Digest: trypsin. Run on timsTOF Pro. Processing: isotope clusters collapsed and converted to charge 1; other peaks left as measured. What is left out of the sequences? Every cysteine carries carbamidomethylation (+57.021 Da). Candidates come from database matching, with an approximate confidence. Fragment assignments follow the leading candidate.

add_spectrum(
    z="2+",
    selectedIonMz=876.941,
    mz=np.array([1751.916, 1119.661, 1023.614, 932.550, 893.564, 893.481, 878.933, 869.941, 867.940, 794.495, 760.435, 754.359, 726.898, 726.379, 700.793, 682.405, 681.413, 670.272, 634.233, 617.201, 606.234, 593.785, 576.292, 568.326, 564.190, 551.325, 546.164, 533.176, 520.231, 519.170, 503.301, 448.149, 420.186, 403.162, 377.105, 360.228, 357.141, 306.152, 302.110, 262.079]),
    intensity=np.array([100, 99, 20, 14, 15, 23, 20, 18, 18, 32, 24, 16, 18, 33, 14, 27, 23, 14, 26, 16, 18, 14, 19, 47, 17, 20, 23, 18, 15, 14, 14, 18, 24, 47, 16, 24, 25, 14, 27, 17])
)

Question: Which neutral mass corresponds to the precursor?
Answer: Neutral mass = 2 × (m/z − 1.00728) = 1751.867 Da.

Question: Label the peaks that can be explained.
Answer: 360.228 (y4), 568.326 (y6 +HA), 681.413 (y7 +L), 794.495 (y8 +I), 893.564 (y9 +V), 1119.661 (y11 +PE), 726.379 (y14 2+ +TCA), 302.110 (b2 +WD), 403.162 (b3 +T), 634.233 (b5 +CA), 503.301 (y10-NH3 2+), 551.325 (y11-H2O 2+), 867.940 (precursor-H2O 2+)

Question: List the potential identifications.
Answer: WDTCAPEVILHAVGGK
Posterior probability: 0.99

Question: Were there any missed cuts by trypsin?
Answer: There are none.

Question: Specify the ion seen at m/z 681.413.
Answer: m/z 681.413, ion y7, the last 7 residues (LHAVGGK), charge 1+.

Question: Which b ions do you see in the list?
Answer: b2, b3 and b5.